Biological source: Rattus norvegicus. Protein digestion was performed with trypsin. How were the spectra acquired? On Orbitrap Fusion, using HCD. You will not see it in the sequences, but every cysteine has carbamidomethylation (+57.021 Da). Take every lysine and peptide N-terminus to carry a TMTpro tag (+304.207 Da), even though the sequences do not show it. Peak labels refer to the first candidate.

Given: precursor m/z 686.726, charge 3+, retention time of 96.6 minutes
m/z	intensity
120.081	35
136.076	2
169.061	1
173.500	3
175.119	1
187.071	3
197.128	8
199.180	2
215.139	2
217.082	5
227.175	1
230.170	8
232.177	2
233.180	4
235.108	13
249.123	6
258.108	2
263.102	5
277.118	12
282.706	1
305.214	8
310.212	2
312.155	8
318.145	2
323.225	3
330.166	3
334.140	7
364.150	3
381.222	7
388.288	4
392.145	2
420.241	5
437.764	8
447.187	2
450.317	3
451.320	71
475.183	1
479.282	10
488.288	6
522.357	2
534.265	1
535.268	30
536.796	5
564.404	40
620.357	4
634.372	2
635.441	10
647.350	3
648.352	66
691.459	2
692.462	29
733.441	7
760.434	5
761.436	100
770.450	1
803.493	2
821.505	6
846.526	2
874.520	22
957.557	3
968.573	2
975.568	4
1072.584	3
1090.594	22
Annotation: 120.081 (F immonium) | 169.061 (int. EG-H2O) | 187.071 (int. EG) | 197.128 (int. LT-H2O) | 199.180 (int. LL-CO) | 215.139 (int. LT) | 217.082 (int. TD) | 227.175 (int. LL) | 235.108 (int. DF-CO) | 249.123 (int. FE-CO) | 258.108 (int. EGA) | 263.102 (int. DF) | 277.118 (int. FE) | 282.706 (y2²⁺) | 305.214 (intact tag) | 312.155 (int. LTD-H2O) | 330.166 (int. LTD) | 334.140 (int. FEG) | 364.150 (int. TDF) | 392.145 (int. DFE) | 420.241 (b1) | 451.320 (y1) | 535.268 (b2) | 564.404 (y2) | 620.357 (a3) | 635.441 (y3) | 648.352 (b3) | 692.462 (y4) | 733.441 (a4) | 761.436 (b4) | 803.493 (y5-H2O) | 821.505 (y5) | 846.526 (a5) | 874.520 (b5) | 957.557 (b6-H2O) | 968.573 (y6) | 975.568 (b6) | 1072.584 (b7-H2O) | 1090.594 (b7)
Candidate: DDLLLTDFEGALK
Conf.: firm
Modifications: only the fixed ones | Chemical formula: C81[13C]14H154N16[15N]4O29 | Theoretical neutral mass: 2057.1542 Da | Intensity explained: 86% | Bonds covered: 12 of 12 | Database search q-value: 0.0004 | Precursor neutral mass: 2057.156 Da